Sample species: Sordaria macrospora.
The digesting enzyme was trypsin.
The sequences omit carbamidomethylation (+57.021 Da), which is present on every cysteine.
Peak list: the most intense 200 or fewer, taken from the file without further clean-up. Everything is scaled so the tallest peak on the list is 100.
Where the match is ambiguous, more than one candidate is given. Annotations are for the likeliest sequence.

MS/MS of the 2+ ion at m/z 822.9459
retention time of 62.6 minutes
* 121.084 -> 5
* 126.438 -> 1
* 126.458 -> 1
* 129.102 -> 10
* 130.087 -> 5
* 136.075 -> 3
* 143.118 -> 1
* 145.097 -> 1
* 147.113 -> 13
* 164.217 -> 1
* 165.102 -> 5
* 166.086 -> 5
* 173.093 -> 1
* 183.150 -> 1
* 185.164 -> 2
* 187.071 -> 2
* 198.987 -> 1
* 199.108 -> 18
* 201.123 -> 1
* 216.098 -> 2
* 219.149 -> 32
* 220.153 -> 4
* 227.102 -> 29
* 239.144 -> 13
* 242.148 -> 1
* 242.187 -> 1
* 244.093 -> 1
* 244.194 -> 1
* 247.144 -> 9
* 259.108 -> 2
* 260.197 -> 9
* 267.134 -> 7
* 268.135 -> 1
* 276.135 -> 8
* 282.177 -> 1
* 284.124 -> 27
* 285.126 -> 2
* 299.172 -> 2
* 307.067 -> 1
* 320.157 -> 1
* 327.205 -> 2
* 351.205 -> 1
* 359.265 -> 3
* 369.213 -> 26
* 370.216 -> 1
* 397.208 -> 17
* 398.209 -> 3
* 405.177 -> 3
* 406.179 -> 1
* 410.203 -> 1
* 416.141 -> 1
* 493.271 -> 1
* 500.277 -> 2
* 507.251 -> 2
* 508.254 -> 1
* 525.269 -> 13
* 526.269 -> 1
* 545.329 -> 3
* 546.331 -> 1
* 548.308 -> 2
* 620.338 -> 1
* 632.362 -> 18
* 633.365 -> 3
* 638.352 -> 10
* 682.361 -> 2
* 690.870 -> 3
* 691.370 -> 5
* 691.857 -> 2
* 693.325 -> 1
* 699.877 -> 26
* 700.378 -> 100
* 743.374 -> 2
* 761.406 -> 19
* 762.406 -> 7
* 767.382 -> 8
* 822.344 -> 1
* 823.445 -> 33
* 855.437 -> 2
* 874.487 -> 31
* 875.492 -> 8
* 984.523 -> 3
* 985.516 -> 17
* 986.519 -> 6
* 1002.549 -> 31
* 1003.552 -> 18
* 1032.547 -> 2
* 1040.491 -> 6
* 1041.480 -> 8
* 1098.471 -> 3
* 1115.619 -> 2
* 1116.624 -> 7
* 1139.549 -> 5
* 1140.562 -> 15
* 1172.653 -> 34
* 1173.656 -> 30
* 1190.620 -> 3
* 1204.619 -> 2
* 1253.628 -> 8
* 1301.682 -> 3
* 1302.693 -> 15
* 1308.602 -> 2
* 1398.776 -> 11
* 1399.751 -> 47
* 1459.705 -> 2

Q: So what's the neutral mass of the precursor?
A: Result 1643.877 Da; calc: (m/z − 1.00728) × 2.

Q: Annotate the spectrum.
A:
147.113	y1
260.197	y2
359.265	y3
545.329	y5
632.362	y6
761.406	y7
874.487	y8
1002.549	y9
1172.653	y11
699.877	y13++
247.144	b2
129.102	y1-H2O
130.087	y1-NH3
242.187	y2-H2O
985.516	y9-NH3
690.870	y13-H2O++
691.370	y13-NH3++
1140.562	b11-NH3
219.149	a2
284.124	int(PEG)
299.172	int(GIQ)
397.208	int(PEGI)
525.269	int(PEGIQ)
638.352	int(PEGIQL)
220.153	a2 isotope
285.126	int(PEG) isotope
398.209	int(PEGI) isotope
526.269	int(PEGIQ) isotope
546.331	y5 isotope
633.365	y6 isotope
762.406	y7 isotope
875.492	y8 isotope
986.519	y9-NH3 isotope
1003.552	y9 isotope
1173.656	y11 isotope

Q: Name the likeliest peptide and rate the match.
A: FVPEGIQLESGEVIK (confidence 99%)

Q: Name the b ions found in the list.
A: b2.